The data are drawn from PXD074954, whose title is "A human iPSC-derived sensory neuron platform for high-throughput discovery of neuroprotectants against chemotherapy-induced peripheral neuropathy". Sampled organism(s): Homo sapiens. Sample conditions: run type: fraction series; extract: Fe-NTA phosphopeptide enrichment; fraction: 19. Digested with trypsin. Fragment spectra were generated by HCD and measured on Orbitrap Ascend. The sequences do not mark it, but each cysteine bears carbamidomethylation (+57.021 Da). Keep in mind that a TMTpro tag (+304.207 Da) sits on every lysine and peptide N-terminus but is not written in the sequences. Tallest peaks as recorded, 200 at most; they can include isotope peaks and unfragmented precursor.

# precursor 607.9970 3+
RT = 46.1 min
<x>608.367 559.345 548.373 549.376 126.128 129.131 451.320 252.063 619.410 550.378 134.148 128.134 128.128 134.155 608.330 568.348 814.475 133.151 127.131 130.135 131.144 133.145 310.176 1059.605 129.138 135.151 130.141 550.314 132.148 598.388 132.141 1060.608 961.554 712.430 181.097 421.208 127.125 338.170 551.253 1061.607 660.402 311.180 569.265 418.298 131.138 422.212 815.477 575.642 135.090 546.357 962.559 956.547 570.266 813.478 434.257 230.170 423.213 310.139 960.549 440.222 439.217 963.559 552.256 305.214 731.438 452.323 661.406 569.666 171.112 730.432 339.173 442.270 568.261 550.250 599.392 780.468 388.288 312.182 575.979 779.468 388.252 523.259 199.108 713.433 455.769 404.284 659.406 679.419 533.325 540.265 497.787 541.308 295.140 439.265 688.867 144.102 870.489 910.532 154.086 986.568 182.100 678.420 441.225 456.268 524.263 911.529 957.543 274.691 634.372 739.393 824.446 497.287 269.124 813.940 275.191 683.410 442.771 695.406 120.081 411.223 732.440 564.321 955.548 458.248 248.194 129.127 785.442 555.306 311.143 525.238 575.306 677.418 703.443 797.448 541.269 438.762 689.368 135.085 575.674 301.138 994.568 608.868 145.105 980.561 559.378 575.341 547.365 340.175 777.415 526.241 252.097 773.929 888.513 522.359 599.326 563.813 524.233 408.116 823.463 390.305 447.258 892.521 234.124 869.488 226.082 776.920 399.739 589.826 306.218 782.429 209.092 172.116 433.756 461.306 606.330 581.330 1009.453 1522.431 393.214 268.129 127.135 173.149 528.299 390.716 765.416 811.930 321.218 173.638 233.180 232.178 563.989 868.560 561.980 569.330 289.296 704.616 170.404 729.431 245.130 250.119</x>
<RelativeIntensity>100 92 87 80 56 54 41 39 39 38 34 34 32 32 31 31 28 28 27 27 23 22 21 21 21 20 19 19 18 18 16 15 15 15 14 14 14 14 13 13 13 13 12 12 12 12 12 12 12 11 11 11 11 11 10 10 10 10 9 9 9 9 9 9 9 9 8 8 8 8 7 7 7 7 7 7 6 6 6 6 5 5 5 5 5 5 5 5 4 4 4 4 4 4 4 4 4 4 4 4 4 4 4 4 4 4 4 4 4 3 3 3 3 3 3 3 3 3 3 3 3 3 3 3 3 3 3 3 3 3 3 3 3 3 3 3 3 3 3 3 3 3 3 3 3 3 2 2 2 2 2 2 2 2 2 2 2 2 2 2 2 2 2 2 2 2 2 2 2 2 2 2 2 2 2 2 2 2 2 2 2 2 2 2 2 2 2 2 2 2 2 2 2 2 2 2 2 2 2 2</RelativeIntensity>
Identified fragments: 120.081 imm F, 126.128 reporter, 127.125 reporter, 127.131 reporter, 127.135 reporter, 128.128 reporter, 128.134 reporter, 129.127 reporter, 129.131 reporter, 129.138 reporter, 130.135 reporter, 130.141 reporter, 131.138 reporter, 131.144 reporter, 132.141 reporter, 132.148 reporter, 133.145 reporter, 133.151 reporter, 134.148 reporter, 134.155 reporter, 135.151 reporter, 305.214 cleaved tag, 306.218 cleaved tag iso1, 390.305 a1, 418.298 b1, 447.258 y5-NH3 2+, 451.320 y1, 452.323 y1 iso1, 455.769 y5 2+, 456.268 y5 2+ iso1, 497.287 y6-H3PO4 2+, 546.357 b2, 547.365 b2 iso1, 575.341 precursor-H3PO4 3+, 575.674 precursor-H3PO4 3+ iso1, 589.826 y8-H3PO4 2+, 598.388 y2, 599.392 y2 iso1, 660.402 b3, 661.406 b3 iso1, 695.406 y3-NH3, 703.443 a4, 712.430 y3, 713.433 y3 iso1, 731.438 b4, 732.440 b4 iso1, 813.478 y4, 814.475 b5-H3PO4, 815.477 b5-H3PO4 iso1, 892.521 y5-H2O, 910.532 y5, 911.529 y5 iso1
Sequence: LQNAT(+79.97)PTNFK
Assignment confidence: 99%
Molecular formula: C66[13C]14H131N16[15N]4O25P; Monoisotopic mass: 1820.9683 Da; Precursor mass error: +0.5 ppm; Intensity explained: 38%; Cleavages seen: 9 of 9; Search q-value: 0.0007; From protein: Testis-expressed protein 10 (TEX10, Q9NXF1); Location: 25-34; Protein's organism: Homo sapiens